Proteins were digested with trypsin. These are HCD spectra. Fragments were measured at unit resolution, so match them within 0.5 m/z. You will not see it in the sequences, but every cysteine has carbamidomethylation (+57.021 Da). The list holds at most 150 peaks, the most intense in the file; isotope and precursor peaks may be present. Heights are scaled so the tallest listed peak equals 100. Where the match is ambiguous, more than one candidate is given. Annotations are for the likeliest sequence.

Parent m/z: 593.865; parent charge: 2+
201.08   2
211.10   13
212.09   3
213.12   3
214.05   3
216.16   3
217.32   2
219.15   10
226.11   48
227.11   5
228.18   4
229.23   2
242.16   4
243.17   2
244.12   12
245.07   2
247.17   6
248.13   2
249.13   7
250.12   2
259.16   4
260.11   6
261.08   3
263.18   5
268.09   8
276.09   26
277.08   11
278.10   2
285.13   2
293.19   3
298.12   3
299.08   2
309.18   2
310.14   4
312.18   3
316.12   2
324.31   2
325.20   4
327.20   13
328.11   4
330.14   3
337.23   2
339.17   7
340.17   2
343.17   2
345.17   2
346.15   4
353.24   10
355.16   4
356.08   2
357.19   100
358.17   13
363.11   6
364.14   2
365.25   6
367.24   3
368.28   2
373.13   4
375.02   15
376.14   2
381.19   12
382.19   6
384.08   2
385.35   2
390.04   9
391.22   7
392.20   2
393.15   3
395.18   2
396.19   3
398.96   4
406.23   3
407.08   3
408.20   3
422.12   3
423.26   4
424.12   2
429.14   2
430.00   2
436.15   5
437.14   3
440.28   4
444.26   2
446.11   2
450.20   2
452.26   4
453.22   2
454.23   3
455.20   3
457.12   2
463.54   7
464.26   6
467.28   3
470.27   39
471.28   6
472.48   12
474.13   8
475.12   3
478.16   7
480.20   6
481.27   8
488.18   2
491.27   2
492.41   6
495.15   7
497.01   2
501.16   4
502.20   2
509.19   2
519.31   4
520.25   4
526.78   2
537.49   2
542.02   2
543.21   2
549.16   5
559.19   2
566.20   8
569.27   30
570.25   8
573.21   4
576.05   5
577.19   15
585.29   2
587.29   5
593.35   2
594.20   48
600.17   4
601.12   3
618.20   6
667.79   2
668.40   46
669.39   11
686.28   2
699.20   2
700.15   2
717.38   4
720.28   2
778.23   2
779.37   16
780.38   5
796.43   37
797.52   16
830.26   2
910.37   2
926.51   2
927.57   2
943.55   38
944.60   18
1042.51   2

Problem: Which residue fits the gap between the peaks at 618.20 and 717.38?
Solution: The interval measures 99.18 and matches valine (V), residue mass 99.07.

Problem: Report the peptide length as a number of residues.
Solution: Number of residues: 11.

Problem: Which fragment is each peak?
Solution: 260.11 -> y2 +LK, 357.19 -> y3 +P, 470.27 -> y4 +L, 569.27 -> y5 +V, 668.40 -> y6 +V, 796.43 -> y7 +Q, 943.55 -> y8 +F, 472.48 -> y8++, 244.12 -> b3 +GSV, 618.20 -> b6 +FQV, 717.38 -> b7 +V, 242.16 -> y2-H2O, 339.17 -> y3-H2O, 452.26 -> y4-H2O, 779.37 -> y7-NH3, 226.11 -> b3-H2O, 373.13 -> b4-H2O, 501.16 -> b5-H2O, 216.16 -> a3, 363.11 -> a4, 358.17 -> y3 13C, 471.28 -> y4 13C, 570.25 -> y5 13C, 669.39 -> y6 13C, 780.38 -> y7-NH3 13C, 797.52 -> y7 13C, 944.60 -> y8 13C

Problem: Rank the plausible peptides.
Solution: GSVFQVVLPLK
Confidence: confident

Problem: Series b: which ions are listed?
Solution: b3, b6 and b7.

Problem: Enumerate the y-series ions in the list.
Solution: y2, y3, y4, y5, y6, y7 and y8.

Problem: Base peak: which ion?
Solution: m/z 357.19 is labelled y3, which refers to the last 3 residues (PLK), charge 1+.